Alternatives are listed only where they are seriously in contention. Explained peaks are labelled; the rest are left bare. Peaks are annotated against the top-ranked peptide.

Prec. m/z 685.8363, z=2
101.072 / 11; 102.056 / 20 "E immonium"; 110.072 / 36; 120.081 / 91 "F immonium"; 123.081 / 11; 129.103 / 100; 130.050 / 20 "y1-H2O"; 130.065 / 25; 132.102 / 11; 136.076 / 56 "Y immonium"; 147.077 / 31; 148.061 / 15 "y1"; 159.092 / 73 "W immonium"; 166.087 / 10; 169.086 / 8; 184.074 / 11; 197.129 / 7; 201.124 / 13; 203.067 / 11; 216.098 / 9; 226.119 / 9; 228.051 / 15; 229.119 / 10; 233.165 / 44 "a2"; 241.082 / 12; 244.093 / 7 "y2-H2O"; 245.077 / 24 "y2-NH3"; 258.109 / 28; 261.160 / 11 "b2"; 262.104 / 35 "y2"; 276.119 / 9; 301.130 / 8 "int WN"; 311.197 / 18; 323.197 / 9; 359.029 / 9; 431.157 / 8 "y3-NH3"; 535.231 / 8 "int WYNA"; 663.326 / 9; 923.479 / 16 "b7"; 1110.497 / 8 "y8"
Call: FIKWYNAWNE, very likely
Chemical formula: C68H87N15O16; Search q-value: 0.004; Source protein: C-X-C motif chemokine 14 (Cxcl14, Q9WUQ5); Order taken from the database: F1-I2, K3-A7

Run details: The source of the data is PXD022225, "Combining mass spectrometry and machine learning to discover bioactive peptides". Organism: Mus musculus. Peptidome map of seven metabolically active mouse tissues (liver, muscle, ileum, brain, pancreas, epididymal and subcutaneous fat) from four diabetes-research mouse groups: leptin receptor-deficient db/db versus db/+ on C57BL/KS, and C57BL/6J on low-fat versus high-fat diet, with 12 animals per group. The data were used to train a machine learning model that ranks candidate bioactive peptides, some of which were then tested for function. Experimental condition: material: brain; strain: C57BL/KS; genotype: Lepr db/+; health: lean control; time: age 15 weeks. These are peptides measured without any protease digest. Which fragmentation method? HCD.